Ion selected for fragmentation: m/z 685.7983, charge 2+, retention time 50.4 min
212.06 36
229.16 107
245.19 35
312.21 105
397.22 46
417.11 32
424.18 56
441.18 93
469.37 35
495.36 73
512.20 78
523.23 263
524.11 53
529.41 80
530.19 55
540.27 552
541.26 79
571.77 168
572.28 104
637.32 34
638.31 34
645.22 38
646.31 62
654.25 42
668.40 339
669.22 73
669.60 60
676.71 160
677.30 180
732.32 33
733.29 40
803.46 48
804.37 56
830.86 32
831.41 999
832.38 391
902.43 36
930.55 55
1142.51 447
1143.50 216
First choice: NNPDVPSETNFH
Estimated confidence: 0.99
Mass error: -5.7 ppm
Explained intensity: 70%
Protein: Cilia- and flagella-associated protein 126 (AB1Y20_004259, A0AB34J673)
Taxon: Prymnesium parvum
Neutral mass: 1369.582 Da
Order taken from the database: P3-D4, S7-T9, N10-H12
Ions assigned: 417.11 y(3); 831.41 y(7); 930.55 y(8); 1142.51 y(10); 571.77 y(10) 2+; 229.16 b(2); 441.18 b(4); 540.27 b(5); 637.32 b(6); 212.06 b(2)-NH3; 424.18 b(4)-NH3; 523.23 b(5)-NH3; 512.20 a(5); 676.71 p-H2O 2+; 524.11 b(5)-NH3 13C; 541.26 b(5) 13C; 832.38 y(7) 13C; 1143.50 y(10) 13C

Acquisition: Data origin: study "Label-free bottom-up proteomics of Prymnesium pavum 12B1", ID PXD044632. The sample was prepared from Prymnesium parvum. Experimental condition: strain: 12B1; material: lyophilized cell pellet; extract: tryptic peptides (urea/SDS lysate). Cleaved with trypsin. Spectra from Orbitrap Fusion, fragmentation method CID. Fragment m/z values are accurate only to about 0.5.